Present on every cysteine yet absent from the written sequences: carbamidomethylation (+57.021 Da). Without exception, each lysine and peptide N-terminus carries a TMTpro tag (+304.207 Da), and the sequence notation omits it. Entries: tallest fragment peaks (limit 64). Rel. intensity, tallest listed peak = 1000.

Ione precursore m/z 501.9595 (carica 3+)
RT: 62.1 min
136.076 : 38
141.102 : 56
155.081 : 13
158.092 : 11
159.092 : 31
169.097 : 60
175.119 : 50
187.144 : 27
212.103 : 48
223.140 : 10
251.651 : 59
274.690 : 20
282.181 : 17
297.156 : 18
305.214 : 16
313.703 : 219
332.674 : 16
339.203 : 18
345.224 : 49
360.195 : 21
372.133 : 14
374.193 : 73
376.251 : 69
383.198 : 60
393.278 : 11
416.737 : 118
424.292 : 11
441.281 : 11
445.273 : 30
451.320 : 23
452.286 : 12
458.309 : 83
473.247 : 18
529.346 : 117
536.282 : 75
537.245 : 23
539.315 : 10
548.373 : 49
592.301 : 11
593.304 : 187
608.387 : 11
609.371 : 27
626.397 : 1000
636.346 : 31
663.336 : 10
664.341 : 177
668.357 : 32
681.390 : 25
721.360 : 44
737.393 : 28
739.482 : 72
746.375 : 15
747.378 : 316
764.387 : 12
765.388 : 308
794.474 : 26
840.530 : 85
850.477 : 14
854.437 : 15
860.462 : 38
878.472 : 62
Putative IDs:
#1 ACGATLPALGLR: 99%
Modified residues: only the fixed ones | Elemental formula: C59[13C]7H115N17[15N]2O18S | Protein match: Valine--tRNA ligase (Vars1, Q9Z1Q9) | Position in protein: 111-122 | Species: Mus musculus | Peptide ends: one end was not made by the enzyme | Residues whose order the peaks leave open: G10-L11
Peak assignments:
- 626.397: y6
- 747.378: b5-H2O
- 765.388: b5
- 313.703: y6^2+
- 593.304: b3
- 664.341: b4
- 529.346: y5
- 840.530: y8
- 458.309: y4
- 536.282: b2
- 739.482: y7
- 376.251: b1
- 878.472: b6
- 169.097: internal-PA
- 141.102: internal-PA-CO
- 175.119: y1
- 345.224: y3
- 860.462: b6-H2O
- 636.346: a4
- 737.393: a5
- 609.371: y6-NH3
- 339.203: internal-PALG
- 282.181: internal-LPA
- 305.214: cleaved tag
- 850.477: a6
- 452.286: internal-PALGL
- 441.281: y4-NH3
- 158.092: y1-NH3

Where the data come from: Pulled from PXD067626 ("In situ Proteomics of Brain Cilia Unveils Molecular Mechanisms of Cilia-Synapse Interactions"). Organism(s): Mus musculus. Sample conditions: extract: streptavidin-enriched biotinylated proteins; fraction: fraction 10. The proteins had been digested by trypsin. Fragmentation mode: HCD.